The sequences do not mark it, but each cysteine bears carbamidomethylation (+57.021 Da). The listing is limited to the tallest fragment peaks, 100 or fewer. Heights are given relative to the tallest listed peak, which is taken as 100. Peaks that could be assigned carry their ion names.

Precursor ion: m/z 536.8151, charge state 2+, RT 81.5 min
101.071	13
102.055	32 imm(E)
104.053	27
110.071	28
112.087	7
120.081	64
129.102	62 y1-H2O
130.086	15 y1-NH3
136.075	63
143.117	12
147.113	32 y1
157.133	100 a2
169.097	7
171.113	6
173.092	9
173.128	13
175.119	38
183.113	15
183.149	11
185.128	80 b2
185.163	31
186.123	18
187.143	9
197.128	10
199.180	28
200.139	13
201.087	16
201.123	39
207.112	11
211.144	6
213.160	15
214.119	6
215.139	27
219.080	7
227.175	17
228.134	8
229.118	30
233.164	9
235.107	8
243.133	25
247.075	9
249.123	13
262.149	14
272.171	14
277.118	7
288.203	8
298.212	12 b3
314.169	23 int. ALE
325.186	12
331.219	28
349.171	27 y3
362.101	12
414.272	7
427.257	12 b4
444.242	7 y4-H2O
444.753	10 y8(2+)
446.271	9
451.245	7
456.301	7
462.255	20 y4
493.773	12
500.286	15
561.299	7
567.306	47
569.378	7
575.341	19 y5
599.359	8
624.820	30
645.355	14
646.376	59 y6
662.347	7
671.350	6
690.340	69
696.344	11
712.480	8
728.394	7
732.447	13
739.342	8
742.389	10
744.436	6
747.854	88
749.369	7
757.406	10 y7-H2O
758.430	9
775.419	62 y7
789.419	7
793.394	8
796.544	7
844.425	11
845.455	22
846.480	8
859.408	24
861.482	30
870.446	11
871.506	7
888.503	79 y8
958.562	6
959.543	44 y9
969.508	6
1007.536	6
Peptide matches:
1) LALEALISDK: near certain, 99%
PTMs: none
Elemental formula: C48H85N11O16
Calculated monoisotopic mass: 1071.6176 Da
Intensity explained: 35%
Cleavages seen: 8 of 9
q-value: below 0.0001
Organism: Bacteroides intestinalis
Order not shown by the fragments: S8-D9

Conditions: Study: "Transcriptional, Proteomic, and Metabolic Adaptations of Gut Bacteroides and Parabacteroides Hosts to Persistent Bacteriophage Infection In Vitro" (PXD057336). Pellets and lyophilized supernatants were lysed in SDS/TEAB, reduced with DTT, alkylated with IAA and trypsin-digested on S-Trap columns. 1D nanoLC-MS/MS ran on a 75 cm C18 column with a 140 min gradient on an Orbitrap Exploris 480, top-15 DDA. Cleaved with trypsin. MS/MS on Orbitrap Exploris 480, fragmentation by HCD.